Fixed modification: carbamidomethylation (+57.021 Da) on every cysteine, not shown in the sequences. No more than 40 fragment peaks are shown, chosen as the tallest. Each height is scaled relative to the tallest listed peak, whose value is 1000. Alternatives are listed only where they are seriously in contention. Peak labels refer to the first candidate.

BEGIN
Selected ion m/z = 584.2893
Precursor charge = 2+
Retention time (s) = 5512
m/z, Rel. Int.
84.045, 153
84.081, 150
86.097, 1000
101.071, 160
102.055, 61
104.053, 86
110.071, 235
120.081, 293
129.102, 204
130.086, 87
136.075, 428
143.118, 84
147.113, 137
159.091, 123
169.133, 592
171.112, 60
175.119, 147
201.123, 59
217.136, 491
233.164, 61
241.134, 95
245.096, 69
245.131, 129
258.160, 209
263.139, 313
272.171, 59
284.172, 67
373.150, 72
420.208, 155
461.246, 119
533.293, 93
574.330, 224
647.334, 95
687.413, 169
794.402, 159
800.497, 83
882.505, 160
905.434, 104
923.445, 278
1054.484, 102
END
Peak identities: 86.097: immonium L/I | 217.136: a2 | 120.081: immonium F | 923.445: y8 | 129.102: y1-H2O | 794.402: y7 | 420.208: y4 | 84.045: immonium E-H2O | 84.081: immonium K-NH3 | 147.113: y1 | 245.131: b2 | 905.434: y8-H2O | 1054.484: y9 | 647.334: y6 | 533.293: y5 | 130.086: y1-NH3 | 104.053: immonium M | 143.118: LG-CO internal | 102.055: immonium E | 171.112: LG internal
Potential peptides:
#1 LMEFNLGTDK 99%
Protein match: Exocyst complex component 5 (Exoc5, Q3TPX4) | Observed mass: 1166.564 Da | Order not shown by the fragments: G7-D9

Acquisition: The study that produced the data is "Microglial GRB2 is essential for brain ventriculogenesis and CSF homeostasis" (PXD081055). The material is from Mus musculus. Recorded for this sample: material: whole brain; genotype: microglia-specific Grb2 knockout (Cx3cr1-Cre Grb2 fl/fl); health: hydrocephalus. Digested with trypsin. For these measurements the instrument was Q Exactive Plus and fragmentation was done by HCD.